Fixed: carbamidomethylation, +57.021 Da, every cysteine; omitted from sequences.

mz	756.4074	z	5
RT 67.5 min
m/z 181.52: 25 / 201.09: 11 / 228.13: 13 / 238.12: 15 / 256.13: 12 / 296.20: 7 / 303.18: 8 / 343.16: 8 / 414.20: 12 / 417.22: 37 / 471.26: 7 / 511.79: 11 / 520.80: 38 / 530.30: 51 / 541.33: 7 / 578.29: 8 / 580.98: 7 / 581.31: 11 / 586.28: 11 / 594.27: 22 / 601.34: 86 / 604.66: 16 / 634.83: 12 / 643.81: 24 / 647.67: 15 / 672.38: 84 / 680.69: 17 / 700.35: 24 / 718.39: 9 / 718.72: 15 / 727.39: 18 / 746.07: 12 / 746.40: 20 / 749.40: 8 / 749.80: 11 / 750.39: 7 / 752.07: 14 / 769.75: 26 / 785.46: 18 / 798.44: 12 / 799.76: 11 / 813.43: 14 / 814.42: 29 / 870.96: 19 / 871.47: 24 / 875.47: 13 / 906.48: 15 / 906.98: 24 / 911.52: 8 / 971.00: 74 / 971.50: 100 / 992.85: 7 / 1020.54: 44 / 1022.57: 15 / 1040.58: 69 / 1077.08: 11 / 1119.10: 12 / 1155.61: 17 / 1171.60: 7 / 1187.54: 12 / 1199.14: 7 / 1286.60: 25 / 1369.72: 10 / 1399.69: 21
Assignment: KVEALGEALEMKEAQLAEVLTAANLDPGTLAAINQR
Conf.: near certain, 99%
Chemical formula: C163H277N45O55S
Calculated mass: 3776.9982 Da
Backbone bonds with an ion: 21 of 35
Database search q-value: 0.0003
Neutral mass: 3777.001 Da
Explained peaks: y2 303.18, y3 417.22, y4 530.30, y5 601.34, y6 672.38, y7 785.46, y10 1040.58, y10^2 520.80, y11 1155.61, y16^2 813.43, b5 541.33, b7 727.39, b8 798.44, b9 911.52, b11 1171.60, b14^2 750.39, b15^2 814.42, b16^2 870.96, b16^3 580.98, b17^2 906.48, b17^3 604.66, b18^2 971.00, b18^3 647.67, b19^2 1020.54, b19^3 680.69, b20^2 1077.08, b20^3 718.39, b21^3 752.07, b26^2 1369.72, y10-H2O 1022.57, y10-H2O^2 511.79, b21-NH3^2 1119.10, internal EA 201.09, internal NL 228.13, internal PGT-H2O 238.12, internal PGT 256.13, internal NLD 343.16, internal ANLD 414.20, b16^3 13C 581.31, b20^3 13C 718.72, b16^2 13C 871.47, b17^2 13C 906.98, b18^2 13C 971.50

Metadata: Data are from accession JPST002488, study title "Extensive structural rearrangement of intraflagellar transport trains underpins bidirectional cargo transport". Sample source (organism): Chlamydomonas reinhardtii. Experimental condition: strain: CC-4422 (dhc1b-3, mt+); genotype: dhc1b-3 temperature-sensitive dynein-2 heavy chain mutant; material: cilia; treatment: 34 °C for 10 hours, in situ DSSO cross-linking; medium: Tris-acetate-phosphate (TAP); extract: DSSO cross-linked peptides, size exclusion chromatography fraction; fraction: SEC B2. Proteolysis: trypsin. Spectra from Orbitrap Eclipse.